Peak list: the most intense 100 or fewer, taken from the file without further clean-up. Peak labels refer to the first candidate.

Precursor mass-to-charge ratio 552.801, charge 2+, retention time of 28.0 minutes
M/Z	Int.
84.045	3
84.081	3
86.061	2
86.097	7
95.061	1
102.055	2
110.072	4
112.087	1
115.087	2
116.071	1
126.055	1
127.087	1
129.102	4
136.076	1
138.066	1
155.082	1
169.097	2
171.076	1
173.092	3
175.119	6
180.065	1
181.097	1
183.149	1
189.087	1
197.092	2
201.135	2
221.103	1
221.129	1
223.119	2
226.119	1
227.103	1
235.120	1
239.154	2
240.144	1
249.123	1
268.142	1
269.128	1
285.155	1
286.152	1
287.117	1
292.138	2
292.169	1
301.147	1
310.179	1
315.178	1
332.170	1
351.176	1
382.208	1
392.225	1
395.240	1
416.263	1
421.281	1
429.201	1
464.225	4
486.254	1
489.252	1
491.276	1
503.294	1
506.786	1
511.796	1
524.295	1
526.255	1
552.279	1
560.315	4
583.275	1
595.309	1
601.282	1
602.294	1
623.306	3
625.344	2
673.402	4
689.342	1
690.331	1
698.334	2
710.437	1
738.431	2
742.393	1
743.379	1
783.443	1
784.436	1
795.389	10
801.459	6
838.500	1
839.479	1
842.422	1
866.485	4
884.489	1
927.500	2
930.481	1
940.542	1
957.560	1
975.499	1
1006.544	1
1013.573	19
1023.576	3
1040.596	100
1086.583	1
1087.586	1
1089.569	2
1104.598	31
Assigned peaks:
- y1, 175.12
- y3, 416.26
- y4, 503.29
- y5, 560.32
- y6, 673.40
- y7, 801.46
- y8, 957.56
- b6, 689.34
- b8, 930.48
- y2-NH3, 286.15
- y7-H2O, 783.44
- y7-NH3, 784.44
- y7-H2O^2, 392.23
- y8-NH3, 940.54
- b2-CH4SO, 240.14
- b2-NH3, 287.12
- b6-CH4SO, 625.34
- b7-CH4SO, 738.43
- b8-CH4SO, 866.49
- parent, 1104.60
- immonium Q-NH3, 84.05
- immonium L/I, 86.10
- immonium R-NH3, 112.09
Call: M(+15.99)RQLGSLQR (confidence 90%)
PTMs: oxidation on M1; Chemical formula: C44H81N17O14S; Monoisotopic mass: 1103.5870 Da; Explained intensity: 27%; Cleavages seen: 7 of 8; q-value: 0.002; From protein: Ameloblastin (AMBN, Q9NP70); Precursor neutral mass: 1103.587 Da

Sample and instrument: Source organism: Homo sapiens. The sample: material: tooth enamel (archaeological remains). Take into account that no protease digestion was applied to these peptides. The spectra were recorded on Q Exactive.